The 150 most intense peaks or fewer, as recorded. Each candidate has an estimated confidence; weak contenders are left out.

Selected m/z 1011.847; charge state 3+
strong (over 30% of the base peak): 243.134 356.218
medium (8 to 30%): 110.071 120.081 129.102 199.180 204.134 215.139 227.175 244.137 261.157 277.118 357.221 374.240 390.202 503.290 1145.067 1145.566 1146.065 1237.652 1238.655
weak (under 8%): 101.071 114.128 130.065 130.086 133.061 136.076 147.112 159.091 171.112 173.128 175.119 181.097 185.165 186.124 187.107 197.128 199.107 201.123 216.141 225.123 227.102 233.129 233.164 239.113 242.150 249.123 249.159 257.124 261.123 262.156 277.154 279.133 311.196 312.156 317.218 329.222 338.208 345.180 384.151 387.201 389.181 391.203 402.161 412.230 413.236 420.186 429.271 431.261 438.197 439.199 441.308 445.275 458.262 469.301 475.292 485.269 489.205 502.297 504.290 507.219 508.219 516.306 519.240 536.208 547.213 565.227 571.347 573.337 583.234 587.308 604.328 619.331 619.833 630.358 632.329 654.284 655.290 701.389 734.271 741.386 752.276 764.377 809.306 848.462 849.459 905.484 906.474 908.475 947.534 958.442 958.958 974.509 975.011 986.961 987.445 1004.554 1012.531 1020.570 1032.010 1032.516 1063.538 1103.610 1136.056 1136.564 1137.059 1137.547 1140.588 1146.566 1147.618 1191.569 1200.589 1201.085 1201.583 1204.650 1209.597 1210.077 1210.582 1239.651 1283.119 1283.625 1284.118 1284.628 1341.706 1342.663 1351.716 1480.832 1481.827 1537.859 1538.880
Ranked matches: {"LELLFEPEDGH[+57.0215]SEPVHTVVFQGAAGIGK": "less likely, 20%", "LELLFEPEDGHSE[+57.0215]PVHTVVFQGAAGIGK": "less likely, 15%", "LELLFEPEDGHSEPVH[+57.0215]TVVFQGAAGIGK": "less likely, 10%", "LELLFEPEDGHSEPVHTVVFQGAAGIGK[+57.0215]": "less likely, 5%"}
Measured neutral mass: 3032.519 Da
Assigned peaks (top candidate):
101.071	Q immonium
110.071	H immonium
120.081	F immonium
129.102	y1-H2O
130.086	y1-NH3
147.112	y1
171.112	internal-GI
173.128	internal-TV-CO
186.124	y2-H2O
187.107	y2-NH3
197.128	internal-PV
199.107	internal-EP-CO
199.180	internal-LL-CO
201.123	internal-TV
204.134	y2
215.139	a2
216.141	a2 iso1
225.123	b2-H2O
227.102	internal-EP
227.175	internal-LL
233.164	internal-LF-CO
239.113	internal-HT
242.150	internal-AGI
243.134	b2
244.137	b2 iso1
249.123	internal-FE-CO
257.124	internal-QGA
261.157	internal-LF
277.118	internal-FE
317.218	y3
338.208	b3-H2O
356.218	b3
357.221	b3 iso1
374.240	y4
390.202	internal-LFE
391.203	internal-LFE iso1
441.308	a4
445.275	y5
469.301	b4
503.290	internal-ELLF
504.290	internal-ELLF iso1
516.306	y6
573.337	y7
701.389	y8
848.462	y9
849.459	y9 iso1
947.534	y10
974.509	y19(2+)
975.011	y19(2+) iso1
1032.010	y20(2+)
1032.516	y20(2+) iso1
1136.056	y22-H2O(2+)
1136.564	y22-H2O(2+) iso1
1137.059	y22-H2O(2+) iso2
1145.067	y22(2+)
1145.566	y22(2+) iso1
1146.065	y22(2+) iso2
1146.566	y22(2+) iso3
1200.589	y23-H2O(2+)
1201.085	y23-H2O(2+) iso1
1201.583	y23-H2O(2+) iso2
1209.597	y23(2+)
1283.119	y24(2+)
1283.625	y24(2+) iso1
1284.118	y24(2+) iso2
1284.628	y24(2+) iso3
1480.832	y15
1481.827	y15 iso1

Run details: Origin (species): Mus musculus. The sample was digested using trypsin. Measured on Q Exactive HF (HCD).